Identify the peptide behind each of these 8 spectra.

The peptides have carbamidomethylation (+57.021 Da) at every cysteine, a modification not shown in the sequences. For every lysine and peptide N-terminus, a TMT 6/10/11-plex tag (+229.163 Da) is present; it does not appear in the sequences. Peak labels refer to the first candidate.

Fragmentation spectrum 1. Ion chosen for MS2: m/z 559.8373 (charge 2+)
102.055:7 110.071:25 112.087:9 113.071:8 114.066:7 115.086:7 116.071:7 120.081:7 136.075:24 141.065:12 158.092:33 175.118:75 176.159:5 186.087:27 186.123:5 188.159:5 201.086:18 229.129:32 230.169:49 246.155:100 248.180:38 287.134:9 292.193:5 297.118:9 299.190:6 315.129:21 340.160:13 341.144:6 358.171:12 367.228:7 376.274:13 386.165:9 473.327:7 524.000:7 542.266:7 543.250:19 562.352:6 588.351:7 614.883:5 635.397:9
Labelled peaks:
- y(1) +R, 175.118
- y(2) +A, 246.155
- b(4), 588.351
- y(1)-NH3, 158.092
- y(2)-NH3, 229.129
- imm. R-NH3, 112.087
- tag ion, 230.169
Peptide call: STVALTAAR (0.90)
Explained intensity: 45%
Backbone bonds with an ion: 3 of 8

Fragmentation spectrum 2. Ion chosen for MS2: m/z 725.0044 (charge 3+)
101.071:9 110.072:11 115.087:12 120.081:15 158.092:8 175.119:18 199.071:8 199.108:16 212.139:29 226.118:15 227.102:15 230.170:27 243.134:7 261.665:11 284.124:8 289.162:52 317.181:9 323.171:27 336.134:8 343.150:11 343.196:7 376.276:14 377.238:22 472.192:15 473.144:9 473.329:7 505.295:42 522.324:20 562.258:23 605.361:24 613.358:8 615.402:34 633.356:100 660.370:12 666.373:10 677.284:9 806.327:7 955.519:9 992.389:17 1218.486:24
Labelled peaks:
- y(1) +R, 175.119
- y(3) +GG, 289.162
- y(6) +ASD, 562.258
- y(7) +D, 677.284
- y(8) +E, 806.327
- y(10) +GE, 992.389
- y(12) +PE, 1218.486
- b(1) +F, 377.238
- b(2) +Q, 505.295
- b(3) +Q, 633.356
- b(6) +PPQ, 955.519
- y(1)-NH3, 158.092
- a(3), 605.361
- int PE-CO, 199.108
- int QP, 226.118
- int PE, 227.102
- int PEG, 284.124
- int QPP, 323.171
- imm. Q, 101.071
- imm. F, 120.081
- tag ion, 230.170
Peptide call: FQQPPQPEGEEDASDGGR (0.99)
Explained intensity: 67%
Backbone bonds with an ion: 10 of 17

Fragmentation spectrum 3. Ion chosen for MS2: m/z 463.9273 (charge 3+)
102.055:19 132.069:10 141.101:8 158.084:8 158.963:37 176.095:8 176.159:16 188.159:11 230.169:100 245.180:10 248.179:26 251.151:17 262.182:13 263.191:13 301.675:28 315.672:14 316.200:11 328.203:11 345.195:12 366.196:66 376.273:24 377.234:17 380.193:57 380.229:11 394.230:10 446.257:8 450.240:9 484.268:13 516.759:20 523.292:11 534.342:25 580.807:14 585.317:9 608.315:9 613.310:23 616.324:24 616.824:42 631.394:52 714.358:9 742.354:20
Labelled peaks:
- y(1) +K, 376.273
- y(3) +AS, 534.342
- y(4) +P, 631.394
- y(4)^2, 316.200
- y(7)^2 +REE, 523.292
- b(1) +D, 345.195
- b(2)^2 +R, 251.151
- b(3)^2 +E, 315.672
- b(4)^2 +E, 380.193
- b(2)-NH3, 484.268
- b(3)-NH3, 613.310
- b(4)-NH3, 742.354
- imm. E, 102.055
- tag ion, 230.169
Peptide call: DREEPASK (0.99)
Explained intensity: 47%
Backbone bonds with an ion: 6 of 7

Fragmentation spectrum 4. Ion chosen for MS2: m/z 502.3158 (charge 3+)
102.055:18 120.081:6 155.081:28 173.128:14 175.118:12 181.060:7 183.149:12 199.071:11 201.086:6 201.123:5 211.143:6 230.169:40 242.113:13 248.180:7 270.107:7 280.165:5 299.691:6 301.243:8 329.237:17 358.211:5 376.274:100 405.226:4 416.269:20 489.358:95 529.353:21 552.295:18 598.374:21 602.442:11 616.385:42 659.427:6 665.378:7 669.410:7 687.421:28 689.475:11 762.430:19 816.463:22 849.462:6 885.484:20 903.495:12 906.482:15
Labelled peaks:
- y(1) +K, 376.274
- y(2) +L, 489.358
- y(3) +L, 602.442
- y(4) +S, 689.475
- b(1) +V, 329.237
- b(2) +S, 416.269
- b(3) +L, 529.353
- b(4) +S, 616.385
- b(5) +A, 687.421
- b(6) +E, 816.463
- b(7) +S, 903.495
- b(4)-H2O, 598.374
- b(5)-H2O, 669.410
- b(7)-H2O, 885.484
- a(1), 301.243
- a(5), 659.427
- int SL-CO, 173.128
- int AE, 201.086
- int SL, 201.123
- imm. E, 102.055
- tag ion, 230.169
Peptide call: VSLSAESLLK (0.99)
Explained intensity: 73%
Backbone bonds with an ion: 9 of 9

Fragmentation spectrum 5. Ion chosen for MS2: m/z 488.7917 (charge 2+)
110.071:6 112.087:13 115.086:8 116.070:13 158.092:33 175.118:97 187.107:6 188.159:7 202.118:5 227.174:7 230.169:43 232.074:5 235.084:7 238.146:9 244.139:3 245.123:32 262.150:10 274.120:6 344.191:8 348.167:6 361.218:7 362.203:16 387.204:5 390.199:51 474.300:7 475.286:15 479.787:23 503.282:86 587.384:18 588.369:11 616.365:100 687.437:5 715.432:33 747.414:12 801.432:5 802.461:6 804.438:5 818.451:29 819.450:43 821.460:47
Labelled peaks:
- y(1) +R, 175.118
- y(2) +S, 262.150
- y(3) +V, 361.218
- b(4), 616.365
- b(5) +V, 715.432
- b(6) +S, 802.461
- y(1)-NH3, 158.092
- y(2)-H2O, 244.139
- y(2)-NH3, 245.123
- y(3)-NH3, 344.191
- a(4), 588.369
- a(5), 687.437
- precursor-H2O^2, 479.787
- int VS, 187.107
- imm. R-NH3, 112.087
- tag ion, 230.169
Peptide call: MLAAVSR (0.98)
Explained intensity: 51%
Backbone bonds with an ion: 3 of 6

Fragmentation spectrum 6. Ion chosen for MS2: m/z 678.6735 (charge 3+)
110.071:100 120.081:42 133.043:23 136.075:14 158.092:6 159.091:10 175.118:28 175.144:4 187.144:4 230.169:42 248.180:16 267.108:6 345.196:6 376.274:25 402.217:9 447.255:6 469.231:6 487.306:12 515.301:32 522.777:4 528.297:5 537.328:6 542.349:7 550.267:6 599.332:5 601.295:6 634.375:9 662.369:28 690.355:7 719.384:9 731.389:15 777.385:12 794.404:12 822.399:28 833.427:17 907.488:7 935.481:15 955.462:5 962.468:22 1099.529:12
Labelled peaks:
- y(1) +R, 175.118
- y(6), 719.384
- y(7) +N, 833.427
- y(8) +E, 962.468
- y(9) +H, 1099.529
- y(9)^2, 550.267
- b(1) +D, 345.196
- b(2) +G, 402.217
- b(3) +L, 515.301
- b(4) +F, 662.369
- b(5) +C, 822.399
- b(6) +L, 935.481
- b(8)^2 +HE, 601.295
- y(1)-NH3, 158.092
- a(3), 487.306
- a(4), 634.375
- a(5), 794.404
- a(6), 907.488
- int HE, 267.108
- imm. H, 110.071
- imm. F, 120.081
- imm. C(cam), 133.043
- tag ion, 230.169
Peptide call: DGLFCLHENGCITLR (0.99)
Explained intensity: 76%
Backbone bonds with an ion: 10 of 14

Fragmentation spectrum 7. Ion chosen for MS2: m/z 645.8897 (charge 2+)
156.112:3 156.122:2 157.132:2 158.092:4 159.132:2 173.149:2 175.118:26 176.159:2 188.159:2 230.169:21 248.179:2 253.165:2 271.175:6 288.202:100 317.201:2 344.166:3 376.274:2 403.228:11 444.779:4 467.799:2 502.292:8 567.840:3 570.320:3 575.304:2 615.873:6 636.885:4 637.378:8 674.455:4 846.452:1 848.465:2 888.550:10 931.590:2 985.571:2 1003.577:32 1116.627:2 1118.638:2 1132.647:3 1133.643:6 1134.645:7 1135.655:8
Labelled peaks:
- y(1) +R, 175.118
- y(2) +L, 288.202
- y(3) +D, 403.228
- b(1) +S, 317.201
- b(2) +K, 674.455
- b(4) +VD, 888.550
- b(4)^2, 444.779
- b(5) +D, 1003.577
- b(5)^2, 502.292
- y(1)-NH3, 158.092
- y(2)-NH3, 271.175
- b(5)-H2O, 985.571
- precursor-H2O^2, 636.885
- precursor-NH3^2, 637.378
- tag ion, 230.169
Peptide call: SKVDDLR (0.98)
Explained intensity: 77%
Backbone bonds with an ion: 5 of 6

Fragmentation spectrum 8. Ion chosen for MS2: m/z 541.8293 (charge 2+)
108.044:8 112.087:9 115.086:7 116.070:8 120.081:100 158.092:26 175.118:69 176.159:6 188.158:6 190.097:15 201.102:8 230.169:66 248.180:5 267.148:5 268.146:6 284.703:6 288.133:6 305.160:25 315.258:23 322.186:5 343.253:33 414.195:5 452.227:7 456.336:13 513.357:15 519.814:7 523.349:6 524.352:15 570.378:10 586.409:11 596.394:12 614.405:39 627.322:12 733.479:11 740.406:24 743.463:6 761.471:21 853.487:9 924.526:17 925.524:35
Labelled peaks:
- y(1) +R, 175.118
- y(2) +F, 322.186
- y(5) +GTF, 627.322
- y(6) +L, 740.406
- b(1) +L, 343.253
- b(2) +L, 456.336
- b(3) +G, 513.357
- b(4) +T, 614.405
- b(5) +F, 761.471
- y(1)-NH3, 158.092
- y(2)-NH3, 305.160
- y(3)-NH3, 452.227
- b(4)-H2O, 596.394
- b(5)-H2O, 743.463
- a(1), 315.258
- a(4), 586.409
- a(5), 733.479
- imm. R-NH3, 112.087
- imm. F, 120.081
- tag ion, 230.169
Peptide call: LLGTFFR (0.99)
Explained intensity: 74%
Backbone bonds with an ion: 6 of 6

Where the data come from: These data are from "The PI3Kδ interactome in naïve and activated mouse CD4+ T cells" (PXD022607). This one is from Mus musculus. Experimental condition: material: CD4+ T cell blasts; extract: streptavidin affinity purification; mixed: p110δ-AviTag vs control pull-down, unstimulated vs TCR-stimulated. Digested with trypsin. Spectra were recorded on Q Exactive Plus using HCD fragmentation.